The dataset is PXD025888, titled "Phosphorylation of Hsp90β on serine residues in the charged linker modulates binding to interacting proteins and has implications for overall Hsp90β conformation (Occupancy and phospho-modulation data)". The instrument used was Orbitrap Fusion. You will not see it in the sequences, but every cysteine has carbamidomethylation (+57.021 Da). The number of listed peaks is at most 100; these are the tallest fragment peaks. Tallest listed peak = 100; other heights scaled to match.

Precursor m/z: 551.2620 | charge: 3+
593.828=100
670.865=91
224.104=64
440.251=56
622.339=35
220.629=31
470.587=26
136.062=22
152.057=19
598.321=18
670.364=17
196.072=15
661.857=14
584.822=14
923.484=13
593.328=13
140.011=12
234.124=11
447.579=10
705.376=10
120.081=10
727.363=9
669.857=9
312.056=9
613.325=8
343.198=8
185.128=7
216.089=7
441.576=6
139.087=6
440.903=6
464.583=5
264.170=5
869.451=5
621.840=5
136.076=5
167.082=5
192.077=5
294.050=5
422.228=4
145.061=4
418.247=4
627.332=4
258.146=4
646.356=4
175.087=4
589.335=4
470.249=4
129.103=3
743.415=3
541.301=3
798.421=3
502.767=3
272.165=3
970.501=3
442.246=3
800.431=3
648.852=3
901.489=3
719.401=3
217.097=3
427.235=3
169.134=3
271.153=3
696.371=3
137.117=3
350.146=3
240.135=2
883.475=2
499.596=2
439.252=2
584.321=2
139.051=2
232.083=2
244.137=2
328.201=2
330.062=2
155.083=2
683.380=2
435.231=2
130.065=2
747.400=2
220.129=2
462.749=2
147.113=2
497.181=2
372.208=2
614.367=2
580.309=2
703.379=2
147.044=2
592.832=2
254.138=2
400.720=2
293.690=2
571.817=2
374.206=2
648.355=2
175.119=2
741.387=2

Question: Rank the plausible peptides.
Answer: GSS[Phospho]PGPR[Label:13C(6)15N(4)]PVEGTPASR[Label:13C(6)15N(4)] (near certain, 99%)

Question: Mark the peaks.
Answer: {"145.061": "b2", "155.083": "internal PG", "185.128": "y1", "220.629": "y4^2", "264.170": "internal PR[Label:13C(6)15N(4)]", "271.153": "y5^2", "294.050": "b3-H2O", "312.056": "b3", "343.198": "y3", "418.247": "internal PGPR[Label:13C(6)15N(4)]", "440.251": "y4", "447.579": "y13^3", "541.301": "y5", "580.309": "y6-H2O", "584.822": "y11-H2O^2", "589.335": "internal PR[Label:13C(6)15N(4)]PVE", "593.828": "y11^2", "598.321": "y6", "614.367": "internal PGPR[Label:13C(6)15N(4)]PV", "622.339": "y12^2", "646.356": "internal PR[Label:13C(6)15N(4)]PVEG", "661.857": "y13-H2O^2", "670.865": "y13^2", "705.376": "y14-H3PO4^2", "727.363": "y7", "923.484": "y9"}